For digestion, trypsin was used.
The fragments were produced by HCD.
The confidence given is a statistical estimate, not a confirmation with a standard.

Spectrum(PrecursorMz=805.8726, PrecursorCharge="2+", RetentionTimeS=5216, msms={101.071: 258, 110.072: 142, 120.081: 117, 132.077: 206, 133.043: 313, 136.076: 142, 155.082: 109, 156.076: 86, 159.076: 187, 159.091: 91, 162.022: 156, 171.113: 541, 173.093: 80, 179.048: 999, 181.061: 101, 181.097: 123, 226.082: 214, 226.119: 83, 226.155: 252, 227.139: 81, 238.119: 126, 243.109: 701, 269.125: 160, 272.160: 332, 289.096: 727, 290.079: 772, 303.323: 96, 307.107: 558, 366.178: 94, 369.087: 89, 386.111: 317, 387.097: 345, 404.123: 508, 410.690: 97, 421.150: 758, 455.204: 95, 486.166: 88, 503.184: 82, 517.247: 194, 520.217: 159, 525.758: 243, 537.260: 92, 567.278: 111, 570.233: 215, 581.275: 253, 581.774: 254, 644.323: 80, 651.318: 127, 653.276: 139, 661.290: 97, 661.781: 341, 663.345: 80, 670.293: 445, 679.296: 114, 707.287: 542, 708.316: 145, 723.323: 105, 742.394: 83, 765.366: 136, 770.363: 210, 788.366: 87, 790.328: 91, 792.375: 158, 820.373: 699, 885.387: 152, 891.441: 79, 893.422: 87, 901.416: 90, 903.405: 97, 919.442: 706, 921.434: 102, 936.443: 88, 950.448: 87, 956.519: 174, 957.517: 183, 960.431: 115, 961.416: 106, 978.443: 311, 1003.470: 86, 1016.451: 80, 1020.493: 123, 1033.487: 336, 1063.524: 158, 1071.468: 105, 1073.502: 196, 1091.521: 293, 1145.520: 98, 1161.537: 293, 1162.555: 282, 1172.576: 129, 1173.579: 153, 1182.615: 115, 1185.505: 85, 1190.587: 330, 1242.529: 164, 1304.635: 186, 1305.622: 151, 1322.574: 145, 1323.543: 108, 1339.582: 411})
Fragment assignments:
179.048,y(1)
307.107,y(2)
421.150,y(3)
520.217,y(4)
770.363,y(6)
885.387,y(7)
1071.468,y(8)
1185.505,y(9)
1242.529,y(10)
1339.582,y(11)
670.293,y(11)²⁺
171.113,b(2)
272.160,b(3)
978.443,b(9)
1091.521,b(10)
1190.587,b(11)
1304.635,b(12)
289.096,y(2)-H2O
290.079,y(2)-NH3
404.123,y(3)-NH3
503.184,y(4)-NH3
661.290,y(11)-H2O²⁺
661.781,y(11)-NH3²⁺
960.431,b(9)-H2O
961.416,b(9)-NH3
1073.502,b(10)-H2O
537.260,b(10)-H2O²⁺
1172.576,b(11)-H2O
1173.579,b(11)-NH3
950.448,a(9)
1063.524,a(10)
155.082,internal PG
159.076,internal GT
243.109,internal NQ
269.125,internal PGN
366.178,internal DHI
455.204,internal PGNW
570.233,internal PGNWD
707.287,internal PGNWDH
101.071,imm Q
110.072,imm H
133.043,imm C(cam)
159.091,imm W
Match: LGTPGNWDHIVNQC(cam) [99%]
Modifications: carbamidomethylation on C14
Formula: C69H103N21O22S
Error: -0.0 ppm
Cleavages seen: 12 of 13
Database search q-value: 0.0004
Peptide ends: one end was not made by the enzyme